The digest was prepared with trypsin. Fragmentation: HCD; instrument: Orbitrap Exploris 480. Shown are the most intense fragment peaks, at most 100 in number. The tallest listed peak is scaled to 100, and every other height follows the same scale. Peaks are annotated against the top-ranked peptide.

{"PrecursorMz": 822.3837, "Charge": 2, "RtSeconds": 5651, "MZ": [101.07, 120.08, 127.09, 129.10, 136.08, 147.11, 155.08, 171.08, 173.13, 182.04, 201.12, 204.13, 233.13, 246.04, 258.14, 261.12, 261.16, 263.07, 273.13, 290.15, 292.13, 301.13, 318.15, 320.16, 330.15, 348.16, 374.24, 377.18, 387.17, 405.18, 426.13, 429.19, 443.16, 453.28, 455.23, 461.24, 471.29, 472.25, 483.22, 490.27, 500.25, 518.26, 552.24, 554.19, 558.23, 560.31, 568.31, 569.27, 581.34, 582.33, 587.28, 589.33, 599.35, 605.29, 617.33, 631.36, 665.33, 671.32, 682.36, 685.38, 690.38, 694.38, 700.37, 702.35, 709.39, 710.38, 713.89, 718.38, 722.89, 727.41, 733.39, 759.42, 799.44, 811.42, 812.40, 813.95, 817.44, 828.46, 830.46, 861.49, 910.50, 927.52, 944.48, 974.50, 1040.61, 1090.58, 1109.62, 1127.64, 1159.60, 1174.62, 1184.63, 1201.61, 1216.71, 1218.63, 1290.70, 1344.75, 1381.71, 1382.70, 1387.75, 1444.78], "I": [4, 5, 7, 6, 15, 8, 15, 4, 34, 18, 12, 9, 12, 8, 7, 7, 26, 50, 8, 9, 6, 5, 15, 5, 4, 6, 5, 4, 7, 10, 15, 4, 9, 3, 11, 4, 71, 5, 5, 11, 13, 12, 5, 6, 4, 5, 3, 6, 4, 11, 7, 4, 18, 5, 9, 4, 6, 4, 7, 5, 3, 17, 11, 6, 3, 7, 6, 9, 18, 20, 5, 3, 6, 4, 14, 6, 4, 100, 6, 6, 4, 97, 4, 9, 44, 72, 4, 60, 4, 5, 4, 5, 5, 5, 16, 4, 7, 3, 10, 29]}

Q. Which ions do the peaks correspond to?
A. 147.11 is y1 +K, 759.42 is y6, 830.46 is y7 +A, 1090.58 is y9 +PY, 1218.63 is y10 +Q, 263.07 is b2 +DM(+15.99), 426.13 is b3 +Y, 554.19 is b4 +Q, 129.10 is y1-H2O, 258.14 is y2-H2O, 1201.61 is y10-NH3, 101.07 is imm Q, 136.08 is imm Y

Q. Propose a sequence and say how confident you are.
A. DM(+15.99)YQPYAQELLEK
How sure: 98%
Probably co-isolated: SIGPYSLVTQQPLGGK (2+, m/z 822.95): 201.12 is b2, 204.13 is y2, 261.16 is y3, 374.24 is y4, 471.29 is y5, 518.26 is b5, 605.29 is b6, 718.38 is b7, 727.41 is y7, 817.44 is b8, 828.46 is y8, 927.52 is y9, 1040.61 is y10, 1127.64 is y11, 1290.70 is y12, 1387.75 is y13, 1444.78 is y14